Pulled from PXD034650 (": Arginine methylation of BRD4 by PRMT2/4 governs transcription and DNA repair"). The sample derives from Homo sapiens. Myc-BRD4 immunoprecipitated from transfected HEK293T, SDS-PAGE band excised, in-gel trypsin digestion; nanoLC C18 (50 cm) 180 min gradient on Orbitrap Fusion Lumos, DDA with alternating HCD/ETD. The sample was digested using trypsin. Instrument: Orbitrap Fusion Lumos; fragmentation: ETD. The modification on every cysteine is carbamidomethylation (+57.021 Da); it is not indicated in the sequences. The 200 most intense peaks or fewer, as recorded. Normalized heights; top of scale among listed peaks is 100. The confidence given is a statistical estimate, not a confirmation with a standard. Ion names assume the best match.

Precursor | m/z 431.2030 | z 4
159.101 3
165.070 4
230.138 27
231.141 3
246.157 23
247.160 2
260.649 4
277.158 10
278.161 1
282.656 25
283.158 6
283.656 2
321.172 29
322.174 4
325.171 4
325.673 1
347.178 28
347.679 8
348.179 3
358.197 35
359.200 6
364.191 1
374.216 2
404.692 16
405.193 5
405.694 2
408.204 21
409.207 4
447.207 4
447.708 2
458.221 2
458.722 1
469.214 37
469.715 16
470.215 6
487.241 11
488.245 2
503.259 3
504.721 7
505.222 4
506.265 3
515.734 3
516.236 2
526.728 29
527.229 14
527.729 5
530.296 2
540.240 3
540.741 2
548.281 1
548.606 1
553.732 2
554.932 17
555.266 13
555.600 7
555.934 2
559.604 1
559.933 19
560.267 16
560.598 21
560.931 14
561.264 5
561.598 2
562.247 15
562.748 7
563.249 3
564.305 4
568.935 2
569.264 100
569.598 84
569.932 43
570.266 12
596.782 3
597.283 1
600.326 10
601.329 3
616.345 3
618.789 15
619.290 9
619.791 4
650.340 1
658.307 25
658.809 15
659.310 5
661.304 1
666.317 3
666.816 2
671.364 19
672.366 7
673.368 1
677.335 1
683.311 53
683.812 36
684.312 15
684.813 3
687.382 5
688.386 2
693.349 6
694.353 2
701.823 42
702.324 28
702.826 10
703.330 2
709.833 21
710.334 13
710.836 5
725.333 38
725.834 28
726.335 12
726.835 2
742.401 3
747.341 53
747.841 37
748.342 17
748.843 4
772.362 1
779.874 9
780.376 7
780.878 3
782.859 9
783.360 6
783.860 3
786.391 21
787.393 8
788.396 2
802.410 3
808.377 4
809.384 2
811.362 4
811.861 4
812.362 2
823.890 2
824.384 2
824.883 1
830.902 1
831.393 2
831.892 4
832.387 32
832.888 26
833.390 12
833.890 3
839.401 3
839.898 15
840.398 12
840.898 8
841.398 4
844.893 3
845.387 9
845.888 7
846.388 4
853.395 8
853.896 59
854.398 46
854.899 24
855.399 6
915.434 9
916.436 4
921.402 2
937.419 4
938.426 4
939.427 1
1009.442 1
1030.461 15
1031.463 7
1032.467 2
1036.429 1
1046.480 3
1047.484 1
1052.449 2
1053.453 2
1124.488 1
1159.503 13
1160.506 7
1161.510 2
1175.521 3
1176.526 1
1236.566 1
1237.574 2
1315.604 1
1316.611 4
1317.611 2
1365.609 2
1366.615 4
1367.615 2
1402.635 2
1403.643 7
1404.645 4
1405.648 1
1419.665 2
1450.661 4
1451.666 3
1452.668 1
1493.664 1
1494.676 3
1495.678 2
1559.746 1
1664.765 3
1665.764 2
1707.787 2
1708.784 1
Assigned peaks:
246.16	y2 +AR
374.22	y3 +Q
503.26	y4 +E
616.35	y5 +L
687.38	y6 +A
802.41	y7 +D
1046.48	y9 +DE
1175.52	y10 +E
159.10	z1 +R
230.14	z2 +A
358.20	z3 +Q
487.24	z4 +E
600.33	z5 +L
671.36	z6 +A
786.39	z7 +D
915.43	z8 +E
458.22	z8++
1030.46	z9 +D
515.73	z9++
1159.50	z10 +E
1315.60	z11 +R
658.31	z11++
1402.64	z12 +S
701.82	z12++
779.87	z13++ +R
165.07	c1 +M[Oxidation]
321.17	c2 +R
408.20	c3 +S
282.66	c4++ +R
693.35	c5 +E
347.18	c5++
808.38	c6 +D
404.69	c6++
937.42	c7 +E
469.21	c7++
1052.45	c8 +D
526.73	c8++
1236.57	c10 +AL
618.79	c10++
1365.61	c11 +E
683.31	c11++
1493.66	c12 +Q
747.34	c12++
782.86	c13++ +A
601.33	z5+H
672.37	z6+H
787.39	z7+H
916.44	z8+H
1031.46	z9+H
1160.51	z10+H
1316.61	z11+H
1403.64	z12+H
1559.75	z13+H
231.14	z2 M+1
247.16	y2 M+1
283.16	c4++ M+1
283.66	c4++ M+2
322.17	c2 M+1
347.68	c5++ M+1
348.18	c5++ M+2
359.20	z3 M+1
405.19	c6++ M+1
405.69	c6++ M+2
409.21	c3 M+1
458.72	z8++ M+1
469.72	c7++ M+1
470.22	c7++ M+2
488.25	z4 M+1
516.24	z9++ M+1
527.23	c8++ M+1
527.73	c8++ M+2
619.29	c10++ M+1
619.79	c10++ M+2
658.81	z11++ M+1
659.31	z11++ M+2
673.37	z6+H M+1
683.81	c11++ M+1
684.31	c11++ M+2
684.81	c11++ M+3
688.39	y6 M+1
694.35	c5 M+1
702.32	z12++ M+1
702.83	z12++ M+2
703.33	z12++ M+3
747.84	c12++ M+1
748.34	c12++ M+2
748.84	c12++ M+3
780.38	z13++ M+1
780.88	z13++ M+2
783.36	c13++ M+1
783.86	c13++ M+2
788.40	z7+H M+1
809.38	c6 M+1
938.43	c7 M+1
939.43	c7 M+2
1032.47	z9+H M+1
1047.48	y9 M+1
1053.45	c8 M+1
1161.51	z10+H M+1
1176.53	y10 M+1
1237.57	c10 M+1
1317.61	z11+H M+1
1404.65	z12+H M+1
1405.65	z12+H M+2
Peptide call: M[Oxidation]RSREDEDALEQAR (prob. 99%)
Modified residues: oxidation on M1; Molecular formula: C66H112N24O28S; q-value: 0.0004; Protein match: Bromodomain-containing protein 4 (BRD4, O60885); Location: 1260-1273; Organism: Homo sapiens; Neutral mass: 1720.783 Da